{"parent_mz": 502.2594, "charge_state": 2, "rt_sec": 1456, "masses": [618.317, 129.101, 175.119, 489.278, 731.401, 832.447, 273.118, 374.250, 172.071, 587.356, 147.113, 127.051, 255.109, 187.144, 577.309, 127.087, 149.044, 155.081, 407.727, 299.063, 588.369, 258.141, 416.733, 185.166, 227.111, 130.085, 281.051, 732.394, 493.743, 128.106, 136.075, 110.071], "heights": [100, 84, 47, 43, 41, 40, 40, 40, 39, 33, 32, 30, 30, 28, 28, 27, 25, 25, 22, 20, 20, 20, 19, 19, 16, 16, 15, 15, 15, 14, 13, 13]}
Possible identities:
  GNTLEDKAR	confident
Modified residues: none
Molecular formula: C40H70N14O16
Mass error: -5.2 ppm
Explained intensity: 49%
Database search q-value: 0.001
Protein match: Apolipoprotein C-I (APOC1, P02654)
Protein positions: 41-49
Protein's organism: Homo sapiens
Termini: one end was not made by the enzyme
Order not fixed by the main ion series: G1-N2, K7-A8
Peak identities:
172.071	b2
175.119	y1
255.109	b3-18
273.118	b3
374.250	y3
407.727	y7-18^2
416.733	y7^2
489.278	y4
493.743	prec-17^2
618.317	y5
731.401	y6
832.447	y7

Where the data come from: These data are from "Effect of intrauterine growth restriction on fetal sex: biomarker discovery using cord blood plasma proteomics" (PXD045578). Organism(s): Homo sapiens. Sample details: material: cord blood plasma. The digesting enzyme was trypsin. Peptides were fragmented with HCD and the spectra were recorded on Orbitrap Fusion Lumos.